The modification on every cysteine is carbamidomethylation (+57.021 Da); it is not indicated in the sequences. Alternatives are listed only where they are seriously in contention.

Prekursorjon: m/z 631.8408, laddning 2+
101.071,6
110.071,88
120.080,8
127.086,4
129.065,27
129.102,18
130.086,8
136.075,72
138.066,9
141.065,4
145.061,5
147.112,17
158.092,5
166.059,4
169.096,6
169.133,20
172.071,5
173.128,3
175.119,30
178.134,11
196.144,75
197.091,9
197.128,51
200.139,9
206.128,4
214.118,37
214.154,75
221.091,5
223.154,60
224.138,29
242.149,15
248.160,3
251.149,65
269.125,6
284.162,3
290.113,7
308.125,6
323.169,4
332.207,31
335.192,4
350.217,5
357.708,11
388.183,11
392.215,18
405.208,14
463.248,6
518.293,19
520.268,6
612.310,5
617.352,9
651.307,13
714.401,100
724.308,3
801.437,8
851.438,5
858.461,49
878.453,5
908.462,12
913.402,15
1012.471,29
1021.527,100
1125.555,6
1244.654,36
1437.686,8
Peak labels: 175.119 (y1 +R), 518.293 (y4 +ITE), 617.352 (y5 +V), 714.401 (y6 +P), 357.708 (y6^2), 801.437 (y7 +S), 1021.527 (y9 +YG), 242.149 (b2 +QI), 405.208 (b3 +Y), 858.461 (b8), 158.092 (y1-NH3), 392.215 (y7-H2O^2), 224.138 (b2-H2O), 388.183 (b3-NH3), 101.071 (a1), 214.154 (a2), 145.061 (int(GS)), 169.133 (int(PV-CO)), 197.128 (int(PV)), 221.091 (int(YG)), 136.075 (immonium Y)
Peptide call: QIYGSPVITER, high, 99%
Modified residues: none | Intensity explained: 49% | Cleavages seen: 8 of 10 | Order not shown by the fragments: Q1-I2, T9-E10

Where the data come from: Enzyme: trypsin. Analysis was carried out on Q Exactive. Charge deconvolution was applied to those fragments whose charge was readable.